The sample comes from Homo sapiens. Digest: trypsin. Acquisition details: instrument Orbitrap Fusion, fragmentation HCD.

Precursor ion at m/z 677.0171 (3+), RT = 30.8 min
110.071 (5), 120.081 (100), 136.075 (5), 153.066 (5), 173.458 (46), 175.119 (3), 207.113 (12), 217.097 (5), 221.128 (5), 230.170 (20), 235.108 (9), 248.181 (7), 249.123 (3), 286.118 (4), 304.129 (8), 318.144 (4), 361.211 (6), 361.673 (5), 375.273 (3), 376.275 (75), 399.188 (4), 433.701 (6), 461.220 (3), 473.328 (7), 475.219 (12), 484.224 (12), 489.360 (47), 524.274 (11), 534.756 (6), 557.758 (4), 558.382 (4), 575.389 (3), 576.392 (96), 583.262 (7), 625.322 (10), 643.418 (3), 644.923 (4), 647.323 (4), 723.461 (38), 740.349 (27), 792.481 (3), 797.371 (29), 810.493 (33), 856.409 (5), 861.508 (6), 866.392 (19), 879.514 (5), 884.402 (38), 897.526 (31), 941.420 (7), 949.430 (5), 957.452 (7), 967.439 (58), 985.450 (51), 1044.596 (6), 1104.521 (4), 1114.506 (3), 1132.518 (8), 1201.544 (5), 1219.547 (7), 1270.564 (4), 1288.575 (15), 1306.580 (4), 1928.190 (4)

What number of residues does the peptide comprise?
Length: 14 residues.

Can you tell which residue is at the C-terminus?
Residue: lysine (K).

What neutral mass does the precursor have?
The expression (m/z − 1.00728) × 3 evaluates to 2028.029 Da.

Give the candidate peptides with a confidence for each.
[TMT6plex]-MYTDGSTFSSFSLK[TMT6plex] (secure, 99%)

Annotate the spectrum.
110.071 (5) [n/a], 120.081 (100) [imm(F)], 136.075 (5) [imm(Y)], 153.066 (5) [n/a], 173.458 (46) [n/a], 175.119 (3) [n/a], 207.113 (12) [internal-FS-CO], 217.097 (5) [internal-FS-H2O], 221.128 (5) [internal-TF-CO], 230.170 (20) [tag ion], 235.108 (9) [internal-FS], 248.181 (7) [n/a], 249.123 (3) [internal-TF], 286.118 (4) [n/a], 304.129 (8) [n/a], 318.144 (4) [n/a], 361.211 (6) [b1], 361.673 (5) [n/a], 375.273 (3) [n/a], 376.275 (75) [y1], 399.188 (4) [n/a], 433.701 (6) [n/a], 461.220 (3) [n/a], 473.328 (7) [n/a], 475.219 (12) [n/a], 484.224 (12) [n/a], 489.360 (47) [y2], 524.274 (11) [b2], 534.756 (6) [n/a], 557.758 (4) [n/a], 558.382 (4) [y3-H2O], 575.389 (3) [n/a], 576.392 (96) [y3], 583.262 (7) [n/a], 625.322 (10) [b3], 643.418 (3) [n/a], 644.923 (4) [n/a], 647.323 (4) [n/a], 723.461 (38) [y4], 740.349 (27) [b4], 792.481 (3) [y5-H2O], 797.371 (29) [b5], 810.493 (33) [y5], 856.409 (5) [a6], 861.508 (6) [n/a], 866.392 (19) [b6-H2O], 879.514 (5) [y6-H2O], 884.402 (38) [b6], 897.526 (31) [y6], 941.420 (7) [n/a], 949.430 (5) [n/a], 957.452 (7) [a7], 967.439 (58) [b7-H2O], 985.450 (51) [b7], 1044.596 (6) [y7], 1104.521 (4) [a8], 1114.506 (3) [b8-H2O], 1132.518 (8) [b8], 1201.544 (5) [b9-H2O], 1219.547 (7) [b9], 1270.564 (4) [n/a], 1288.575 (15) [b10-H2O], 1306.580 (4) [b10], 1928.190 (4) [n/a]